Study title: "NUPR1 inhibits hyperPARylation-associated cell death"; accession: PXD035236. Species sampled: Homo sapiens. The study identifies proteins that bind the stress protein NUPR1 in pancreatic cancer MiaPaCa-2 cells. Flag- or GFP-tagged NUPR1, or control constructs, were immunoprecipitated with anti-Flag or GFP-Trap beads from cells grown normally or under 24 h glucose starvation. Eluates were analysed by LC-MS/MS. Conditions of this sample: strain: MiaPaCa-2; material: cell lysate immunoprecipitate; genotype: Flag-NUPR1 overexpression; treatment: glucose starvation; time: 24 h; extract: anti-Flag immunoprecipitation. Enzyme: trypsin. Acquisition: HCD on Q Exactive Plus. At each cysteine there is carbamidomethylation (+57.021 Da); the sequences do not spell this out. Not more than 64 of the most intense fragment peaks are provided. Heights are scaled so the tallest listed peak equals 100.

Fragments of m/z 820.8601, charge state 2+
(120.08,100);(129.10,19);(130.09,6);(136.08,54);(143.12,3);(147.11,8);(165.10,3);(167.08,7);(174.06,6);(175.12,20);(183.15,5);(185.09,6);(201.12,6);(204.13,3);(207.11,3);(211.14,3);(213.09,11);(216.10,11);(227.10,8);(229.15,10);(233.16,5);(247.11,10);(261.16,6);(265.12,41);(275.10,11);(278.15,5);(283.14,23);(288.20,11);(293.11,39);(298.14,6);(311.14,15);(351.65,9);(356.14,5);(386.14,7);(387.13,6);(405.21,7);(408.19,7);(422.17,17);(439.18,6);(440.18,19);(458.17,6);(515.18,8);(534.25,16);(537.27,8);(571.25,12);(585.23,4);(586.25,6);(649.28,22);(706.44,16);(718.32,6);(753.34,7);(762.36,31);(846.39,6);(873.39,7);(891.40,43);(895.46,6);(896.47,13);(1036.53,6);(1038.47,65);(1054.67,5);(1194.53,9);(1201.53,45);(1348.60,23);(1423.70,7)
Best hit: EYFYFELDETER
Certainty: 99%
Monoisotopic mass: 1639.7042 Da | Precursor error: +0.9 ppm | Intensity explained: 65% | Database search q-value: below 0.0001 | Source protein: Serine/threonine-protein phosphatase 1 regulatory subunit 10 (PPP1R10, Q96QC0) | Species: Homo sapiens | Measured neutral mass: 1639.706 Da | Stretches of unproven order: E1-Y2, T10-E11
Fragment assignments: 120.08 -> immonium F; 136.08 -> immonium Y; 175.12 -> y1; 265.12 -> a2; 275.10 -> b2-H2O; 283.14 -> internal YF-CO; 293.11 -> b2; 311.14 -> internal YF; 405.21 -> y3; 422.17 -> b3-H2O; 440.18 -> b3; 534.25 -> y4; 649.28 -> y5; 762.36 -> y6; 873.39 -> y7-H2O; 891.40 -> y7; 1038.47 -> y8; 1201.53 -> y9; 1348.60 -> y10